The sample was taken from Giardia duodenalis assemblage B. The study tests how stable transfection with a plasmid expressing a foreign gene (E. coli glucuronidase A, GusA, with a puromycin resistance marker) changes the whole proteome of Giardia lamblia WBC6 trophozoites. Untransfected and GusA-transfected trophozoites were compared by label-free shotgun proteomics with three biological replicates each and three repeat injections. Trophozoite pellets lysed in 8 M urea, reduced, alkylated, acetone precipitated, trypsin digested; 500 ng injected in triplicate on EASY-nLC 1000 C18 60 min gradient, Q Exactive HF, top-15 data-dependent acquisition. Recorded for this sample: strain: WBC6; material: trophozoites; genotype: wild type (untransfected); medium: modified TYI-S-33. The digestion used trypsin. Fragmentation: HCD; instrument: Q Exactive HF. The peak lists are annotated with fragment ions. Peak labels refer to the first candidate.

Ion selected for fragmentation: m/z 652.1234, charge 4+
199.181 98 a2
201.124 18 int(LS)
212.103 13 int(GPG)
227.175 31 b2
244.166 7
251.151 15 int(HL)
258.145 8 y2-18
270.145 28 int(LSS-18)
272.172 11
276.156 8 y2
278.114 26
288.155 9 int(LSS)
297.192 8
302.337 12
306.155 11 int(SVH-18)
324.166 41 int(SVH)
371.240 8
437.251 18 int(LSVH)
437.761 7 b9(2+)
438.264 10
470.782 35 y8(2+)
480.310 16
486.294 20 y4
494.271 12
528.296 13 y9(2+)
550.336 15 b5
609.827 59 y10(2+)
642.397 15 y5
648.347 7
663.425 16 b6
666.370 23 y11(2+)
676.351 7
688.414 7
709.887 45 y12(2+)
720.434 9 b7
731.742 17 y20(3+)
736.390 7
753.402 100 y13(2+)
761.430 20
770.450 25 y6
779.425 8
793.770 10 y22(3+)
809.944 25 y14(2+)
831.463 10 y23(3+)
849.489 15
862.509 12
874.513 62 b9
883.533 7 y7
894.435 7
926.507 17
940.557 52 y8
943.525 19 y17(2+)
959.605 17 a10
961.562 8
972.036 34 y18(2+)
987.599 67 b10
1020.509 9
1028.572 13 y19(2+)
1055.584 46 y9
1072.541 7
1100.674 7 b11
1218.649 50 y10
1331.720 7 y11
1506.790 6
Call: LLSVHLGPGLLSSIYDGIQRPLEK, probability 99%
Formula: C119H197N31O34 | Calculated mass: 2604.4639 Da | Bond coverage: 19 of 23 | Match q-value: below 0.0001 | From protein: H(+)-transporting two-sector ATPase (QR46_3906, A0A132NQY7) | Location: 95-118 | Species: Giardia duodenalis | Observed mass: 2604.464 Da | Stretches of unproven order: S3-V4, P8-G9, P21-L22, E23-K24